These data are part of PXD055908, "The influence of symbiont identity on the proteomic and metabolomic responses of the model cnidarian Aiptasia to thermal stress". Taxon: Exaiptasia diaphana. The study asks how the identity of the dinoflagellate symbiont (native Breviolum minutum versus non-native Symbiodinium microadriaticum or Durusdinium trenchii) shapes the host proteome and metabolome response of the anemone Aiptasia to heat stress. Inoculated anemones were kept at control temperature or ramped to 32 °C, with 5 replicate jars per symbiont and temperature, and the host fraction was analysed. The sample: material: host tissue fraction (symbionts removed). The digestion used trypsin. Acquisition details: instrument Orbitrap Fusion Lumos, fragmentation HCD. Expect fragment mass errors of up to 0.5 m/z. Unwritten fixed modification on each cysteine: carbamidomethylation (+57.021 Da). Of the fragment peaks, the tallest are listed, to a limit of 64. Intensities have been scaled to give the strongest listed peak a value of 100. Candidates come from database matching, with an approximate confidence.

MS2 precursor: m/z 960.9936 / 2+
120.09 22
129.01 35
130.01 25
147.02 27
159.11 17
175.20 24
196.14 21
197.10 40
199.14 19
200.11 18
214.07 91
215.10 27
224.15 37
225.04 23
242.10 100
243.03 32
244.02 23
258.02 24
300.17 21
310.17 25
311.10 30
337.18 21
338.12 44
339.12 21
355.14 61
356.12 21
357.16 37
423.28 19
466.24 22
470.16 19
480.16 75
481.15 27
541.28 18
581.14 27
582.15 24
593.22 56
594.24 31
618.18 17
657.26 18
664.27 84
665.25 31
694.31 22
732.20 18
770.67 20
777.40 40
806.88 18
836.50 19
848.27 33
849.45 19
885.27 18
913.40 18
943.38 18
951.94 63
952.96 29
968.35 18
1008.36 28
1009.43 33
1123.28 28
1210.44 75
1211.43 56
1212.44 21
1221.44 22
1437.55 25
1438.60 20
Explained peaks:
147.02,y1 +K
423.28,y3 +FE
480.16,y4 +G
593.22,y5 +L
664.27,y6 +A
777.40,y7 +L
848.27,y8 +A
1008.36,y9 +C
1210.44,y11 +SD
1437.55,y14 +GGI
242.10,b2 +QL
355.14,b3 +I
541.28,b5 +EG
913.40,b9
129.01,y1-H2O
258.02,y2-H2O
337.18,b3-H2O
338.12,b3-NH3
466.24,b4-H2O
581.14,b6-NH3
694.31,b7-NH3
214.07,a2
951.94,precursor-H2O²⁺
120.09,imm(F)
356.12,b3 13C
481.15,y4 13C
665.25,y6 13C
849.45,y8 13C
1211.43,y11 13C
1438.60,y14 13C
Putative peptide: QLIEGGISDCALALGFEK, probability 0.99
Modified residues: only the fixed ones
Molecular formula: C84H137N21O28S
Monoisotopic mass: 1919.9663 Da
Precursor mass error: +3.3 ppm
Cleavages seen: 13 of 17
Taxon: Exaiptasia diaphana